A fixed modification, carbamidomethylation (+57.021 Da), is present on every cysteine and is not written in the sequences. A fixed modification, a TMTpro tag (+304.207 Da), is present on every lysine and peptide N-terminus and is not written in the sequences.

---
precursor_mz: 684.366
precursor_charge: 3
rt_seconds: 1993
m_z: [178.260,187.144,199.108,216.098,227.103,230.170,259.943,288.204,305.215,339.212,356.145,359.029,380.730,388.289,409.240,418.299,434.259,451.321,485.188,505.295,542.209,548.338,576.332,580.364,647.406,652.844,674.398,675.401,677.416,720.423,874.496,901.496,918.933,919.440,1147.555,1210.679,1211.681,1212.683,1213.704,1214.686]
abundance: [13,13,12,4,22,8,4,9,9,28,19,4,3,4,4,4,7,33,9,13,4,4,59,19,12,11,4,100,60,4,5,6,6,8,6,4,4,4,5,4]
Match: EAAVPEEEGGTPEK 0.99
PTMs: only the fixed ones
Monoisotopic mass: 2050.0716 Da
Protein match: Ryanodine receptor 2 (Ryr2, E9Q401)
Residues: 1854-1867
Neutral mass: 2050.076 Da
Stretches of unproven order: P5-E6, E7-T11
Fragment assignments:
mz,ion
675.401,b4
677.416,y3
576.332,b3
451.321,y1
339.212,y3++
227.103,int(PE)
356.145,int(PEE)
580.364,y2
505.295,b2
199.108,int(TP)
647.406,a4
485.188,int(PEEE)
305.215,cleaved tag
434.259,b1
901.496,b6
874.496,y6-H2O
409.240,y5-H2O++
216.098,int(GGT)
542.209,int(PEEEG)
548.338,a3
380.730,y4-H2O++

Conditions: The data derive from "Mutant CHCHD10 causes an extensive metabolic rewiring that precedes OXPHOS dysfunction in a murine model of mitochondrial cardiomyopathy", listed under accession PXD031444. The sample comes from Mus musculus. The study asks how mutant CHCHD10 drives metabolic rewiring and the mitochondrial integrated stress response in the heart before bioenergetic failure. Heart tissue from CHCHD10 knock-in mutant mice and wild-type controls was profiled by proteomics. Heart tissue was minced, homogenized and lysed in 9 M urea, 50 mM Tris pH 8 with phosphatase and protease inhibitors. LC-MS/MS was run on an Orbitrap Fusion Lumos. The peptides result from digestion with trypsin. Fragment spectra were generated by HCD and measured on Orbitrap Fusion Lumos.